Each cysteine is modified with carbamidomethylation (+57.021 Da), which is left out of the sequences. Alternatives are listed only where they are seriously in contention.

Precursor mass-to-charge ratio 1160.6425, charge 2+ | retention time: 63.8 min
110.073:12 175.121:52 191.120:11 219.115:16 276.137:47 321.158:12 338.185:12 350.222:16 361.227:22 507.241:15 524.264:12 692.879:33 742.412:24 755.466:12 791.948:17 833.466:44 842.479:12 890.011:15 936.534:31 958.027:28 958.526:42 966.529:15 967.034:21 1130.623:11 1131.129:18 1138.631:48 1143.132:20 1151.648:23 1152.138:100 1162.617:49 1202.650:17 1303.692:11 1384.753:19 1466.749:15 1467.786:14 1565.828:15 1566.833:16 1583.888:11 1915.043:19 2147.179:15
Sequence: AFGIPIRVYTHEVVTLWYR, probability 0.99
PTMs: none | Molecular formula: C112H166N28O26 | Mass error: +7.6 ppm | Backbone bonds with an ion: 14 of 18 | Source protein: Cyclin-dependent kinase 1 (CDK1, P06493) | Organism: Homo sapiens | Order not fixed by the main ion series: A1-F2, P5-R7, H11-E12
Matched peaks: 110.073 = Imm-H; 175.121 = y1+; 191.120 = a2+; 219.115 = b2+; 276.137 = b3+; 321.158 = y2-NH3+; 338.185 = y2+; 507.241 = y3-NH3+; 524.264 = y3+; 692.879 = b12++; 742.412 = b13++; 755.466 = b7+; 791.948 = b14++; 833.466 = b15-H2O++; 842.479 = b15++; 890.011 = b16-H2O++; 936.534 = y7+; 958.027 = y15-NH3++; 958.526 = y15-NH3++ isotope; 966.529 = y15++; 967.034 = y15++ isotope; 1151.648 = p-H2O++; 1152.138 = p-NH3++; 1202.650 = y9+; 1303.692 = y10+; 1384.753 = b12+; 1466.749 = y11+; 1565.828 = y12+; 1566.833 = y12+ isotope; 1915.043 = y15-NH3+

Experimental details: Sample from Homo sapiens. The enzyme used for digestion was trypsin. These are HCD spectra.